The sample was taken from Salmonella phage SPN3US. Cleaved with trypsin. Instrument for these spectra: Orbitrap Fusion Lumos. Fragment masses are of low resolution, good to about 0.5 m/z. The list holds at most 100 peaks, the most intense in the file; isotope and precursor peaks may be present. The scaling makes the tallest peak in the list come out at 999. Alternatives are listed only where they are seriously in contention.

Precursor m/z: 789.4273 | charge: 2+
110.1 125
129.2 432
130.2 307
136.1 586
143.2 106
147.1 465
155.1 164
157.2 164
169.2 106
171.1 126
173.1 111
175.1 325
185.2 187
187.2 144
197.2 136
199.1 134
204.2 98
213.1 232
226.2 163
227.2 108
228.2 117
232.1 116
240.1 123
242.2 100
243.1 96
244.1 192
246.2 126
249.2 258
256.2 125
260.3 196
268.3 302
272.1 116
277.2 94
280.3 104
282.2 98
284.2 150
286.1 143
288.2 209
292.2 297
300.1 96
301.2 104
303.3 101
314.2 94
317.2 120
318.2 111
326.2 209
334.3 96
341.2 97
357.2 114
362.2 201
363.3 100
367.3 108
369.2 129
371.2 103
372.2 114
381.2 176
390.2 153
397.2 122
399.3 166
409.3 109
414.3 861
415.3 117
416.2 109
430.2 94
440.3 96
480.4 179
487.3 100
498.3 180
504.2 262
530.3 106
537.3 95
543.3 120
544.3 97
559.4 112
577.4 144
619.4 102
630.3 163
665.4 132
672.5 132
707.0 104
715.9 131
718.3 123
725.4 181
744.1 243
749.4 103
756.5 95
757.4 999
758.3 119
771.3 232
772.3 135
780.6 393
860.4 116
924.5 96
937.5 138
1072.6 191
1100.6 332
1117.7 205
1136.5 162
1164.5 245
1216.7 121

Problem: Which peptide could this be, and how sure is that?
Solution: M[+15.9949]TLVTRPWYPGLK
Match confidence: near certain

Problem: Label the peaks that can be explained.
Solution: y_1-H2O 129.2 | immonium Y 136.1 | y_1 147.1 | y_2-H2O 242.2 | b_2 249.2 | y_2 260.3 | y_3 317.2 | a_3 334.3 | b_3 362.2 | y_4-NH3 397.2 | y_4 414.3 | y_4 isotope 415.3 | y_5-H2O or y_9 2+ 559.4 | y_5 577.4 | b_6 718.3 | precursor-H2O 2+ 780.6 | y_7 860.4 | y_9 1117.7 | b_9 1164.5 | y_10 1216.7